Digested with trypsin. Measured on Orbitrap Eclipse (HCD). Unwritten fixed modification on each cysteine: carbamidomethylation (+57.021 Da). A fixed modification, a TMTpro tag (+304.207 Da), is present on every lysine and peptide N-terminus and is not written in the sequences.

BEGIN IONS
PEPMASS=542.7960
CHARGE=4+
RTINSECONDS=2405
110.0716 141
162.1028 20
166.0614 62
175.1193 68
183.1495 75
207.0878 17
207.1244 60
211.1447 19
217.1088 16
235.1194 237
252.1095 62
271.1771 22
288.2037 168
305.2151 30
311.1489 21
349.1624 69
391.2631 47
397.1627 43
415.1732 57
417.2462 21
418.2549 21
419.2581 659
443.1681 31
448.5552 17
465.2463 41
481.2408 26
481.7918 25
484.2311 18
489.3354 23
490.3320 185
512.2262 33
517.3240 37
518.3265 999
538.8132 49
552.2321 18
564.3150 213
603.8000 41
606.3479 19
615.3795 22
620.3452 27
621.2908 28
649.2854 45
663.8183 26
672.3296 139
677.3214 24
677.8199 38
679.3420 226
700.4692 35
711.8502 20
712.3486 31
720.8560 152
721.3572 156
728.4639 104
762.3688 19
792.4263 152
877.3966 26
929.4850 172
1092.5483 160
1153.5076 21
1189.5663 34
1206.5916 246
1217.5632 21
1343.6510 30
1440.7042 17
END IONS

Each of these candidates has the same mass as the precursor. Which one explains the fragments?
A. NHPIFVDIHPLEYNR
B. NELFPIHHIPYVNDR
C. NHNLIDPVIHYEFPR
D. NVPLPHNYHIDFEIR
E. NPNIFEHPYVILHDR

D, that is, NVPLPHNYHIDFEIR. Matched ions (b and y): 3 for A, 2 for B, 3 for C, 23 for D and 2 for E.

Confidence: 99%
Peak assignments: 518.3265: b2+; 419.2581: b1+; 1206.5916: y9+; 235.1194: PH internal; 679.3420: y5+; 564.3150: y4+; 490.3320: a2+; 929.4850: y7+; 288.2037: y2+; 1092.5483: y8+; 721.3572: y11++ 13C; 792.4263: y6+; 720.8560: y11++; 110.0716: immonium H; 672.3296: y10++; 728.4639: b4+; 183.1495: PL-CO internal; 349.1624: PHN internal; 175.1193: y1+; 252.1095: HN internal; 207.1244: PH-CO internal; 415.1732: HNY internal; 538.8132: b7++; 391.2631: a1+; 649.2854: PHNYH internal; 603.8000: y9++; 465.2463: y7++; 700.4692: a4+; 1189.5663: y9-NH3+; 512.2262: PHNY internal; 712.3486: y11-NH3++; 1343.6510: y10+; 305.2151: tag ion; 620.3452: b8++; 663.8183: y10-NH3++; 481.7918: b6++; 271.1771: y2-NH3+; 615.3795: b3+; 417.2462: y3+; 711.8502: y11-H2O++; 211.1447: PL internal; 762.3688: PHNYHI internal; 552.2321: HNYH internal; 448.5552: y10+++; 1440.7042: y11+